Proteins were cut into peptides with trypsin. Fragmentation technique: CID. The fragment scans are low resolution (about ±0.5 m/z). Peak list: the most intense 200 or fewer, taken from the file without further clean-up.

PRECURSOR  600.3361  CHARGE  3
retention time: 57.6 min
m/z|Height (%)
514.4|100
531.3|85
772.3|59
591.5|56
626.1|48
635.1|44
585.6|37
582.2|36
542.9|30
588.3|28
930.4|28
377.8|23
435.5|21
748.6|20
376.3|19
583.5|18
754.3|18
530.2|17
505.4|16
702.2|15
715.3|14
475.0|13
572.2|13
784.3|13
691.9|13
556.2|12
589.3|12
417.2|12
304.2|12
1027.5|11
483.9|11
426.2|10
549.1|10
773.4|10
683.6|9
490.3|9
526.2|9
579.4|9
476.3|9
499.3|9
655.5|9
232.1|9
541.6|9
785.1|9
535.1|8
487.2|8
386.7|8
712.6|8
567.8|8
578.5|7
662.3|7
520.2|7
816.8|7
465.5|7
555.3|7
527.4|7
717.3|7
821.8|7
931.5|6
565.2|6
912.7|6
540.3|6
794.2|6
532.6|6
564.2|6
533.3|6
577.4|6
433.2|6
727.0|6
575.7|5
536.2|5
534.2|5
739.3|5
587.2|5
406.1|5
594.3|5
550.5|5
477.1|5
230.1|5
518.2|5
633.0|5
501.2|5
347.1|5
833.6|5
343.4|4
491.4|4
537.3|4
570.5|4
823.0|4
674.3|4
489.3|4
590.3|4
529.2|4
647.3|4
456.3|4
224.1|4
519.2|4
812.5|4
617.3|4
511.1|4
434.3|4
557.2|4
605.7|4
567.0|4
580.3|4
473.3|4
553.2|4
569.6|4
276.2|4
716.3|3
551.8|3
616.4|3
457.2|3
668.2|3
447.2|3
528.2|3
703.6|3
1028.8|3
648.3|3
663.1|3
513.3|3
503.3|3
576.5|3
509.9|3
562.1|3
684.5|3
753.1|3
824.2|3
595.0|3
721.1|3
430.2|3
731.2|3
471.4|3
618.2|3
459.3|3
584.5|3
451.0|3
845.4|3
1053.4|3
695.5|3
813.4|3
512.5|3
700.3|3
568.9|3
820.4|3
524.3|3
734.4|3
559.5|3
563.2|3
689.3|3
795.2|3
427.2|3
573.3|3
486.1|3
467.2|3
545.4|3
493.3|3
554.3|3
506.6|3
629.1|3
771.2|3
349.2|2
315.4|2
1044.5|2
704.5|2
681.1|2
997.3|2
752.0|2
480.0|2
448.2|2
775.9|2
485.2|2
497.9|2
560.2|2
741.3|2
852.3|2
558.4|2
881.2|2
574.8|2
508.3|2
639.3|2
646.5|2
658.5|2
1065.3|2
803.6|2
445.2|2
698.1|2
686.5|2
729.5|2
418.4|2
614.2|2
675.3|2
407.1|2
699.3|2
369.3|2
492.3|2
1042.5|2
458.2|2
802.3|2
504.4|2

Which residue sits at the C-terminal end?
It is arginine (R).

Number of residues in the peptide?
15 residues.

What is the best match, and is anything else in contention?
(tmt)-TTVPSGPPMTAILER
Confidence in the match: 99%

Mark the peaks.
530.2 y4, 702.2 y6, 930.4 y8, 1027.5 y9, 514.4 y9^2, 542.9 y10^2, 531.3 b3, 715.3 b5, 772.3 b6, 483.9 b8^2, 549.1 b9^2, 691.9 b12^2, 748.6 b13^2, 754.3 b6-H2O, 426.2 b7-H2O^2, 417.2 y3 or y7^2, 635.1 y12^2 or b11^2, 716.3 b5 13C, 773.4 b6 13C, 931.5 y8 13C

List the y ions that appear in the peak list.
y4, y6, y8, y9 and y10.

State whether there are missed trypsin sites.
No missed cleavages.